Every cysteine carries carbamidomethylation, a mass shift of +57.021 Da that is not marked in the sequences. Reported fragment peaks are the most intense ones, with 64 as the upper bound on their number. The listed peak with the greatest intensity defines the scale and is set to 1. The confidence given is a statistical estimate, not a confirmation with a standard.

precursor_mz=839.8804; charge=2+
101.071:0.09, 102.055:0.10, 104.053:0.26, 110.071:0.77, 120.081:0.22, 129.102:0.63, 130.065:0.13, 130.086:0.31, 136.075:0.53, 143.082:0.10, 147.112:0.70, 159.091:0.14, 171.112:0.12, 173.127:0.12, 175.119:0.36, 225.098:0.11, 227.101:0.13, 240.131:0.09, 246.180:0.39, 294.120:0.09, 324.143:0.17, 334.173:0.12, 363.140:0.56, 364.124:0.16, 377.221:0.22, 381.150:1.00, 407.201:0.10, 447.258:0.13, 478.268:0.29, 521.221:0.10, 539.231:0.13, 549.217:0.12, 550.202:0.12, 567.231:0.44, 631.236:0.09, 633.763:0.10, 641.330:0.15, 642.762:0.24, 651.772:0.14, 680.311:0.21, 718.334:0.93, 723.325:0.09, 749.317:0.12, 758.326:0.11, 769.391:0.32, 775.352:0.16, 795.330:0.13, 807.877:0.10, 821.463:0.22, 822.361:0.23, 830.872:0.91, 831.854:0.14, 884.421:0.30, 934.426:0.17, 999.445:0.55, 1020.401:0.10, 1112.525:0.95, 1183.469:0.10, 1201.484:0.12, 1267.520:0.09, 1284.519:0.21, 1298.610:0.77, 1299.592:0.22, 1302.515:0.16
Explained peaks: a1 at 102.055; immonium M at 104.053; immonium H at 110.071; y1-H2O at 129.102; y1-NH3 at 130.086; immonium Y at 136.075; y1 at 147.112; immonium W at 159.091; y2 at 246.180; int HW at 324.143; b3-H2O at 363.140; b3-NH3 at 364.124; y3 at 377.221; b3 at 381.150; y4 at 478.268; a4 at 539.231; b4-H2O at 549.217; b4-NH3 at 550.202; b4 at 567.231; y5 at 641.330; b11-H2O(2+) at 642.762; b11(2+) at 651.772; b5 at 680.311; y12(2+) at 718.334; y7 at 769.391; y13(2+) at 775.352; b6 at 795.330; p-H2O(2+) at 830.872; y8 at 884.421; y9 at 999.445; b9-H2O at 1020.401; y10 at 1112.525; b10-H2O at 1183.469; b10 at 1201.484; b11-H2O at 1284.519; y11 at 1298.610; b11 at 1302.515
Top hit: ENHWLDDGAYTMVK (99%)
Modified residues: none
Molecular formula: C74H107N19O24S
Bonds covered: 12 of 13
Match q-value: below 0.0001
Order not fixed by the main ion series: G8-A9

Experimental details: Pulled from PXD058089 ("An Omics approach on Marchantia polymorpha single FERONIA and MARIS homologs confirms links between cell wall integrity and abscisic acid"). Sample: Marchantia polymorpha. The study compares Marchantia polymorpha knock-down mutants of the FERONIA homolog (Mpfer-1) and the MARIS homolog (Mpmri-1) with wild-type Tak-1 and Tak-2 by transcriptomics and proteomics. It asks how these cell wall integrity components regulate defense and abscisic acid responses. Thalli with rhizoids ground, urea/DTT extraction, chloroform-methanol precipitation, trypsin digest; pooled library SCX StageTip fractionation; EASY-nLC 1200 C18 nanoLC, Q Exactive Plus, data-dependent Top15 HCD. Recorded for this sample: run type: fraction series; material: thallus with rhizoids; pooled conditions: Tak-1, Tak-2, Mpfer-1, Mpmri-1; extract: strong cation exchange fractionation; fraction: SCX fraction 8. The protease here was trypsin. How were the spectra acquired? On Q Exactive Plus, using HCD.